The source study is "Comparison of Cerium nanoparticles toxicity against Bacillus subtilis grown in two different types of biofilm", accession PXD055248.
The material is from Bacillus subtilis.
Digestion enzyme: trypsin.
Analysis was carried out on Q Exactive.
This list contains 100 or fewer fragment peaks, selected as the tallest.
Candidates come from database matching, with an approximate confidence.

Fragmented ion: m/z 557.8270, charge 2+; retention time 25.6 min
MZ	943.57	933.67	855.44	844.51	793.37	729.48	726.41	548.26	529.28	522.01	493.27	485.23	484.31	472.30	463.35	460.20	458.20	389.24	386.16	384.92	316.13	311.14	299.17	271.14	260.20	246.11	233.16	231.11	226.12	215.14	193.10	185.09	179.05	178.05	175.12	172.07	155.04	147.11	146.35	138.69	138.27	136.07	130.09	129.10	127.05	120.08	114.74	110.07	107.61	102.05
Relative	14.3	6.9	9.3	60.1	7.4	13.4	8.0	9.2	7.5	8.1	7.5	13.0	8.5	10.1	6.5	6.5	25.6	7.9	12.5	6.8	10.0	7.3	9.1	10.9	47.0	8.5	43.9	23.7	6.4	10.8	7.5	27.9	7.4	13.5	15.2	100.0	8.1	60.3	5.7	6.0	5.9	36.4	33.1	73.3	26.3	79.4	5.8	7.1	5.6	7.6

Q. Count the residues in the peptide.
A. The peptide has 10 residues.

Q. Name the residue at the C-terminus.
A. The residue is lysine (K).

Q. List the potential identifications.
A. GNVDVKLELK
Conf.: 99%

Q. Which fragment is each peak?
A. {"imm. E": 102.05, "y1-H2O": 129.10, "y1-NH3": 130.09, "y1": 147.11, "b2-NH3": 155.04, "b2": 172.07, "y2": 260.20, "b3": 271.14, "b4": 386.16, "y3": 389.24, "y8^2": 472.30, "y4-H2O": 484.31, "b5": 485.23, "b7": 726.41, "y6": 729.48, "y7": 844.51, "b8": 855.44, "y8": 943.57}

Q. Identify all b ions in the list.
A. b2, b3, b4, b5, b7 and b8.